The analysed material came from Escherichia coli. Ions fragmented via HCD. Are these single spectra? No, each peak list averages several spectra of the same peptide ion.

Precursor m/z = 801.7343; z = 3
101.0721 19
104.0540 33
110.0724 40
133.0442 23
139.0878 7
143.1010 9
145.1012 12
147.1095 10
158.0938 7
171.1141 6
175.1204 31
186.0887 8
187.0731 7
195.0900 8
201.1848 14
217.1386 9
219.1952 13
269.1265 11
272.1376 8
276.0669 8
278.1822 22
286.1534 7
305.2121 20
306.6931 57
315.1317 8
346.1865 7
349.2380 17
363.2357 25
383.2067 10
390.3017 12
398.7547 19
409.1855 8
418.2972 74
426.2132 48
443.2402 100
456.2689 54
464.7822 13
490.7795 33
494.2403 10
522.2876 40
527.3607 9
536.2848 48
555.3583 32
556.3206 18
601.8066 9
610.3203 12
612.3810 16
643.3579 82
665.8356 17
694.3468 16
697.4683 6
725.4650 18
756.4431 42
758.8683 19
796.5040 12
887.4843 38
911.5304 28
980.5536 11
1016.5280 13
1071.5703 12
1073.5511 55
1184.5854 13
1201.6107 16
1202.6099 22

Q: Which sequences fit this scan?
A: [iTRAQ8plex]-IHGLADC[Carbamidomethyl]MQGEMISLPGNR
P(correct): 0.99

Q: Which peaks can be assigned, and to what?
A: 175.1204 [y1], 346.1865 [y3], 443.2402 [y4], 556.3206 [y5], 643.3579 [y6], 756.4431 [y7], 887.4843 [y8], 1016.5280 [y9], 1073.5511 [y10], 1201.6107 [y11], 418.2972 [b1], 555.3583 [b2], 278.1822 [b2 2+], 612.3810 [b3], 306.6931 [b3 2+], 725.4650 [b4], 363.2357 [b4 2+], 796.5040 [b5], 398.7547 [b5 2+], 911.5304 [b6], 456.2689 [b6 2+], 1071.5703 [b7], 536.2848 [b7 2+], 1202.6099 [b8], 601.8066 [b8 2+], 665.8356 [b9 2+], 694.3468 [b10 2+], 758.8683 [b11 2+], 158.0938 [y1-NH3], 272.1376 [y2-NH3], 426.2132 [y4-NH3], 1184.5854 [b8-H2O], 390.3017 [a1], 527.3607 [a2], 697.4683 [a4], 171.1141 [internal GL], 186.0887 [internal QG], 187.0731 [internal AD], 195.0900 [internal HG], 269.1265 [internal PGN], 276.0669 [internal DC[Carbamidomethyl]], 315.1317 [internal QGE], 101.0721 [immonium Q], 104.0540 [immonium M], 110.0724 [immonium H], 133.0442 [immonium C(cam)], 305.2121 [whole tag]